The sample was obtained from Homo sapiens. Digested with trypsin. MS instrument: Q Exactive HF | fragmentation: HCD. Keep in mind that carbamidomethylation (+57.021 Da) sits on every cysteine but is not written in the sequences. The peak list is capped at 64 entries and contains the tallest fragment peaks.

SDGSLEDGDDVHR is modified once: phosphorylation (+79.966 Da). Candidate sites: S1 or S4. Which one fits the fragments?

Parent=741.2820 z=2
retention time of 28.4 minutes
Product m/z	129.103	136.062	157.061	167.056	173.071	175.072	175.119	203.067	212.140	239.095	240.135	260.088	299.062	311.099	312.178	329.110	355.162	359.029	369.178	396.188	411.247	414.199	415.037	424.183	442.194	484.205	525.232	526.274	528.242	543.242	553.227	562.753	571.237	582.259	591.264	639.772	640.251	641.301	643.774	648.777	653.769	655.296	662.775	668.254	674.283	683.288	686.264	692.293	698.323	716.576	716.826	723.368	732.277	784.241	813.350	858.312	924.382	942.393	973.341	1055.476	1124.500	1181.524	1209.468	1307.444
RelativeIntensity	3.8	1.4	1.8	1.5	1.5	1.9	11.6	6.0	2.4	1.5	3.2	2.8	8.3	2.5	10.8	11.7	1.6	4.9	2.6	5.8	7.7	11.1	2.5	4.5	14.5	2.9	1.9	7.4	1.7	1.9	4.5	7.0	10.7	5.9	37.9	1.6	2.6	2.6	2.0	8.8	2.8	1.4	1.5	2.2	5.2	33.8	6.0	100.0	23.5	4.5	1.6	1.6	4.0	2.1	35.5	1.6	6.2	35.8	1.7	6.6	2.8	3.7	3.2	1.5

The ion evidence from b2 at 203.067, b3 at 260.088 and y11++ at 640.251 matches a modified S4 and not a modification on S1. SDGS[+79.9663]LEDGDDVHR, modified at S4.

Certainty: 0.99
Annotated peaks: 175.119: y1; 312.178: y2; 411.247: y3; 526.274: y4; 641.301: y5; 698.323: y6; 813.350: y7; 942.393: y8; 1055.476: y9; 528.242: y9++; 640.251: y11++; 203.067: b2; 260.088: b3; 784.241: b7; 1307.444: b12; 924.382: y8-H2O; 1124.500: y10-H3PO4; 562.753: y10-H3PO4++; 1181.524: y11-H3PO4; 591.264: y11-H3PO4++; 648.777: y12-H3PO4++; 329.110: b4-H3PO4; 442.194: b5-H3PO4; 571.237: b6-H3PO4; 686.264: b7-H3PO4; 858.312: b9-H3PO4; 973.341: b10-H3PO4; 1209.468: b12-H3PO4; 175.072: a2; 692.293: precursor-H3PO4++; 732.277: precursor-H2O++